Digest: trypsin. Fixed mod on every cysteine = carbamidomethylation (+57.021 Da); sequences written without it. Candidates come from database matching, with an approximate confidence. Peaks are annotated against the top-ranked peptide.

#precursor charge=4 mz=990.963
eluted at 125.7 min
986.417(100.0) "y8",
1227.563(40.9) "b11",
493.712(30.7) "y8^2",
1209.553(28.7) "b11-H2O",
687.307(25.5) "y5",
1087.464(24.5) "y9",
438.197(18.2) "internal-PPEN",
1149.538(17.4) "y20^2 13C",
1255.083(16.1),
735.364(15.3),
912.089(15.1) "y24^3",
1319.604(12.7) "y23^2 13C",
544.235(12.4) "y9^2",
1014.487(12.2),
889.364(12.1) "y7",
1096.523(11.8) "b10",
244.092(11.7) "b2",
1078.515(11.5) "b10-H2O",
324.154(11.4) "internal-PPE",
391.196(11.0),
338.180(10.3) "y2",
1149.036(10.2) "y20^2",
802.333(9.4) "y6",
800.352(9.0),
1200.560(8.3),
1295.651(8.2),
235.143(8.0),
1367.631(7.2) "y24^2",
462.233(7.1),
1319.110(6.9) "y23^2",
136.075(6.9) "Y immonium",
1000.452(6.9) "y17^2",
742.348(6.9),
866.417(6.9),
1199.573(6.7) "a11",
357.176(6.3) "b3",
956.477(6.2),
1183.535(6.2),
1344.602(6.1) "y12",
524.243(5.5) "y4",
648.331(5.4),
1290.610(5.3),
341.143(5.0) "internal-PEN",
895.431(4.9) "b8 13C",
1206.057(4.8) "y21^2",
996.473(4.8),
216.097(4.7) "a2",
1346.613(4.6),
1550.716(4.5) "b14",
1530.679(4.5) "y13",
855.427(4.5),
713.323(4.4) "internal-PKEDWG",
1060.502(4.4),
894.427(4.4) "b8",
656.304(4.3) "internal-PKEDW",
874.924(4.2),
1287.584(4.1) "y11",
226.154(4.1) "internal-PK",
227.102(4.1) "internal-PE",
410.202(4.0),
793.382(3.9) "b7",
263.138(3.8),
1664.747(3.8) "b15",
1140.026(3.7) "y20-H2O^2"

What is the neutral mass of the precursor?
Applying (m/z − 1.00728) × 4 yields 3959.823 Da.

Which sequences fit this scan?
NELGIEHTTTMPPENPSLPKEDWGSLTPSDYGEYR
Est. probability: 99%